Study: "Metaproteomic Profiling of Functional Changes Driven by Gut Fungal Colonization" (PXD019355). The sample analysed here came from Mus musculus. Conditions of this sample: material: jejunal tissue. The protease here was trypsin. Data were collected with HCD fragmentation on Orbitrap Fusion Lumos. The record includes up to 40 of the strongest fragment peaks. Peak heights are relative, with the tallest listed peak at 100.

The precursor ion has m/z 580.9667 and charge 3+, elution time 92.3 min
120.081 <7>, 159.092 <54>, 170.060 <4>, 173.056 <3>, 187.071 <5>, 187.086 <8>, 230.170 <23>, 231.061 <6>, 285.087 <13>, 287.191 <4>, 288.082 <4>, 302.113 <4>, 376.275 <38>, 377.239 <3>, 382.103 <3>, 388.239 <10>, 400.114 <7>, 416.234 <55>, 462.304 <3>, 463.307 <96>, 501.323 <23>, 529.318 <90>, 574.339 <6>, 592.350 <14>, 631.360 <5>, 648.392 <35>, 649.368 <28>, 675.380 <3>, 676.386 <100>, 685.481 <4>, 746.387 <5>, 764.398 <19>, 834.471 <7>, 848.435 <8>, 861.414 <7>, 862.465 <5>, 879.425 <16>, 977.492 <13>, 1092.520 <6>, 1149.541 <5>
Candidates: {"[+229.1629]-GELFWDDGESK[+229.1629]": "high, 99%"}
Molecular formula: C73[13C]8H119N15[15N]2O25
Calculated monoisotopic mass: 1739.8772 Da
Mass error: +0.6 ppm
Intensity explained: 93%
Bonds covered: 10 of 10
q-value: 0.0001
Order not fixed by the main ion series: none
Matched peaks:
120.081 <7> "imm. F", 159.092 <54> "imm. W", 170.060 <4> "none", 173.056 <3> "internal-DG", 187.071 <5> "internal-GE", 187.086 <8> "none", 230.170 <23> "intact tag", 231.061 <6> "internal-DD", 285.087 <13> "none", 287.191 <4> "b1+", 288.082 <4> "internal-DDG", 302.113 <4> "internal-WD", 376.275 <38> "y1+", 377.239 <3> "none", 382.103 <3> "none", 388.239 <10> "a2+", 400.114 <7> "none", 416.234 <55> "b2+", 462.304 <3> "none", 463.307 <96> "y2+", 501.323 <23> "a3+", 529.318 <90> "b3+", 574.339 <6> "y3-H2O+", 592.350 <14> "y3+", 631.360 <5> "y4-H2O+", 648.392 <35> "a4+", 649.368 <28> "y4+", 675.380 <3> "none", 676.386 <100> "b4+", 685.481 <4> "none", 746.387 <5> "y5-H2O+", 764.398 <19> "y5+", 834.471 <7> "a5+", 848.435 <8> "none", 861.414 <7> "y6-H2O+", 862.465 <5> "b5+", 879.425 <16> "y6+", 977.492 <13> "b6+", 1092.520 <6> "b7+", 1149.541 <5> "b8+"